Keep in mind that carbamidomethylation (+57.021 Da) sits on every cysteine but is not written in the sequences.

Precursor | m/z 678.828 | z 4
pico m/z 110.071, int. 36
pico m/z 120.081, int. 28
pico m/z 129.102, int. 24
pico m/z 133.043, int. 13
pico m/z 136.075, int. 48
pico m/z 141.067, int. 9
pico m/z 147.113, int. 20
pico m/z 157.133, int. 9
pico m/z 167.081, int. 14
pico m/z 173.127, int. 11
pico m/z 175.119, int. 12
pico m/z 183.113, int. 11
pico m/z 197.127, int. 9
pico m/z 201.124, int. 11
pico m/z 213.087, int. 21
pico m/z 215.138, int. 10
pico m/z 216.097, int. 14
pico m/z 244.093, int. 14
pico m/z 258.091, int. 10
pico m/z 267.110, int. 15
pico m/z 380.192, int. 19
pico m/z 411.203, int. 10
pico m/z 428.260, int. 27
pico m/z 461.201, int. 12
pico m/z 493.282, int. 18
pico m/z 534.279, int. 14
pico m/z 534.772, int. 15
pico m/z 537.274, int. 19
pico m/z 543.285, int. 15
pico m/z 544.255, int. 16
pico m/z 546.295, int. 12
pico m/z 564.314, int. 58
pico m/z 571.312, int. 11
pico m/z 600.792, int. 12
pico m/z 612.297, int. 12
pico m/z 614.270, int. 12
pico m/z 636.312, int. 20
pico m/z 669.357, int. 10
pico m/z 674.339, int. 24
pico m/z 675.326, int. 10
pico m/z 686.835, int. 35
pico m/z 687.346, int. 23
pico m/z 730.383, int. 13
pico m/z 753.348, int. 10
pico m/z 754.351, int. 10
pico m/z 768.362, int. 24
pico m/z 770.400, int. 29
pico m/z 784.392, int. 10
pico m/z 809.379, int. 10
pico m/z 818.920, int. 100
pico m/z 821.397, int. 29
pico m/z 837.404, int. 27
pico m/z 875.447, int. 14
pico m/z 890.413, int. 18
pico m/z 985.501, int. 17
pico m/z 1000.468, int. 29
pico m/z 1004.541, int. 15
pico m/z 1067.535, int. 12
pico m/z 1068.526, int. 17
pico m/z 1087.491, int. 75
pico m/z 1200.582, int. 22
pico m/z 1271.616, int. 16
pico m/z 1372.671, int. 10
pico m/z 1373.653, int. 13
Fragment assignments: 175.119 [y1 +R] | 537.274 [y4 +SQF] | 674.339 [y5 +H] | 837.404 [y6 +Y] | 1000.468 [y7 +Y] | 1087.491 [y8 +S] | 544.255 [y8^2] | 1200.582 [y9 +I] | 600.792 [y9^2] | 1271.616 [y10 +A] | 636.312 [y10^2] | 1372.671 [y11 +T] | 686.835 [y11^2] | 768.362 [y12^2 +Y] | 267.110 [b2 +EH] | 380.192 [b3 +L] | 493.282 [b4 +L] | 564.314 [b5 +A] | 821.397 [b7 +PC] | 411.203 [b7^2] | 546.295 [b5-H2O] | 173.127 [IS-CO internal] | 183.113 [IS-H2O internal] | 201.124 [IS internal] | 216.097 [SQ internal] | 244.093 [NE internal] | 258.091 [PC internal] | 110.071 [Imm-H] | 120.081 [Imm-F] | 133.043 [Imm-C(cam)] | 136.075 [Imm-Y]
Match: EHLLAPCLNEYTAISYYHSQFR - firm, 98%
PTMs: only the fixed ones
Molecular formula: C123H178N32O36S
Calculated monoisotopic mass: 2711.2802 Da
Bond coverage: 15 of 21
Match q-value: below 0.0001
Protein: Protocadherin Fat 2 (Fat2, Q5F226)
Taxon: Mus musculus

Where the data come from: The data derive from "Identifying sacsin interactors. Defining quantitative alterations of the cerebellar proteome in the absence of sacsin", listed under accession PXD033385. The study covers Homo sapiens and Mus musculus. The proteins underwent trypsin digestion. Ion dissociation was performed by HCD.